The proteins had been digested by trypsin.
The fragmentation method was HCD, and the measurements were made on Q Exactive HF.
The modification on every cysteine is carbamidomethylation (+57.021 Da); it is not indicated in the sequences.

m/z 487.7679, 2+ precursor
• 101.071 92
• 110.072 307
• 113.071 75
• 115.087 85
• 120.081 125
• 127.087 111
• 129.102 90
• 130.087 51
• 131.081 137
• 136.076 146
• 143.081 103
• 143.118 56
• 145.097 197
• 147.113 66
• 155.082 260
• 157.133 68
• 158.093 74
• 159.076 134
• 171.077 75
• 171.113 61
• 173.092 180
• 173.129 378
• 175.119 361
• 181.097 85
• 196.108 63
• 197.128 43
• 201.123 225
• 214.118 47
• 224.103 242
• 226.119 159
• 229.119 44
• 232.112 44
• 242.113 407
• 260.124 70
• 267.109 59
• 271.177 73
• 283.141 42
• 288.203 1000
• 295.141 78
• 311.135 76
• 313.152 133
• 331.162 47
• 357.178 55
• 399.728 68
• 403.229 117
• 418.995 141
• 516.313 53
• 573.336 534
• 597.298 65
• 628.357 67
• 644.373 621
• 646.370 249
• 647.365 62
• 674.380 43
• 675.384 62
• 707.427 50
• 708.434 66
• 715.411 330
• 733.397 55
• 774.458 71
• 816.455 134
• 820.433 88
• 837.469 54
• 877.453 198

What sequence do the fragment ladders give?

The precursor's neutral mass is 973.521 Da, given m/z 487.7679 and charge 2+.

The y series is read from the C-terminus and starts from water plus a proton (19.018):
y1 175.119: +156.101 = R
y2 288.203: +113.084 = L/I
y3 403.229: +115.026 = D
y4 516.313: +113.084 = L/I
y5 573.336: +57.023 = G
y6 644.373: +71.037 = A
y7 715.411: +71.038 = A
y8 816.455: +101.044 = T
Final y -> MH+: 158.07 = a gap, perhaps A + S, or G + T

b-ion series, N-terminus onward, starting at 1.007 (a proton):
b2 159.076: +158.069 = a gap, perhaps A + S, or G + T
b3 260.124: +101.048 = T
b4 331.162: +71.038 = A

These singly charged ions give only part of the sequence: (158.069 Da)TAAGLDLR. Each L may be isoleucine.

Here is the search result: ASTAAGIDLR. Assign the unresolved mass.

158.069 Da is AS, whose residues add up to 158.069.
Peptide mass: 973.519 Da (calculated).

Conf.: 0.99
Matched peaks: 288.203 [y(2)]; 644.373 [y(6)]; 573.336 [y(5)]; 242.113 [b(3)-H2O]; 175.119 [y(1)]; 715.411 [y(7)]; 155.082 [int. TA-H2O]; 201.123 [int. ID-CO]; 145.097 [int. TA-CO]; 173.092 [int. TA]; 131.081 [a(2)]; 159.076 [b(2)]; 816.455 [y(8)]; 313.152 [b(4)-H2O]; 403.229 [y(3)]; 143.081 [int. AA]; 115.087 [int. AA-CO]; 158.093 [y(1)-NH3]; 271.177 [y(2)-NH3]; 260.124 [b(3)]; 399.728 [y(8)-H2O²⁺]; 171.113 [int. GI]; 143.118 [int. GI-CO]; 357.178 [int. AGID]; 516.313 [y(4)]; 331.162 [b(4)]; 229.119 [int. ID]